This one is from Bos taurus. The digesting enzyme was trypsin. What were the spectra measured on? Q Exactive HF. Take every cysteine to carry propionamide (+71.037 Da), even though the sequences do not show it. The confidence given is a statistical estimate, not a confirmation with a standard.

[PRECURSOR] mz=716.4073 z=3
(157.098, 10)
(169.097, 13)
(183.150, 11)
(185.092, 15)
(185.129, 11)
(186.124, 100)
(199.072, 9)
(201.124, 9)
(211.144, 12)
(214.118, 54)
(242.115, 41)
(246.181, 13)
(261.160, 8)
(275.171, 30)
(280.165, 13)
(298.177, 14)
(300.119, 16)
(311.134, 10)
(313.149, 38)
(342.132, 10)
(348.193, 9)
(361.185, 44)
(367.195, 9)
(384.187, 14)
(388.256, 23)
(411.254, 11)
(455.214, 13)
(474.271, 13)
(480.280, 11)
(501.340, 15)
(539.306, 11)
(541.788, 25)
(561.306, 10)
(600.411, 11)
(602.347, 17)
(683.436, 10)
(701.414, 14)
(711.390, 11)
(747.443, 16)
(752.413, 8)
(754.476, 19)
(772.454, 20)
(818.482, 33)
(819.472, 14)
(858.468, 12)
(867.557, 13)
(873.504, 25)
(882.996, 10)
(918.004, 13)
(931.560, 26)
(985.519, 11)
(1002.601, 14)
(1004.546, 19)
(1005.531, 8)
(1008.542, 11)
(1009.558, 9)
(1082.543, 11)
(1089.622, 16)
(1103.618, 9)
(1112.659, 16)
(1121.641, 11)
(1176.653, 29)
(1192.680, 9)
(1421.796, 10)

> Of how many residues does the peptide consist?
A total of 21 residues.

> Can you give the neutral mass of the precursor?
The value is 2146.200 Da, the product of (m/z − 1.00728) and 3.

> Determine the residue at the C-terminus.
Lysine (K).

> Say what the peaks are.
275.171 [y3 +GAK] | 388.256 [y4 +L] | 501.340 [y5 +L] | 600.411 [y6 +V] | 747.443 [y7 +M[Oxidation]] | 818.482 [y8 +A] | 931.560 [y9 +L] | 1002.601 [y10 +A] | 1089.622 [y11 +S] | 1176.653 [y12 +S] | 214.118 [b2 +NV] | 361.185 [b3 +F] | 474.271 [b4 +I] | 561.306 [b5 +S] | 858.468 [b8 +PLS] | 201.124 [y2-NH3] | 186.124 [a2] | 157.098 [int(SP-CO)] | 183.150 [int(PL-CO)] | 185.092 [int(SP)] | 185.129 [int(AL)] | 211.144 [int(PL)] | 261.160 [int(FI)] | 280.165 [int(ISP-H2O)] | 298.177 [int(ISP)] | 348.193 [int(FIS)]

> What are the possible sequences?
1. NVFISPLSISSALAM[Oxidation]VLLGAK 99%
Probably mixed in: DTTPDELLSAVMTAVLQDVK, 3+, precursor 716.03. Ions: 246.181 [y2] | 602.347 [y5] | 701.414 [y6] | 772.454 [y7] | 873.504 [y8] | 1004.546 [y9] | 1103.618 [y10]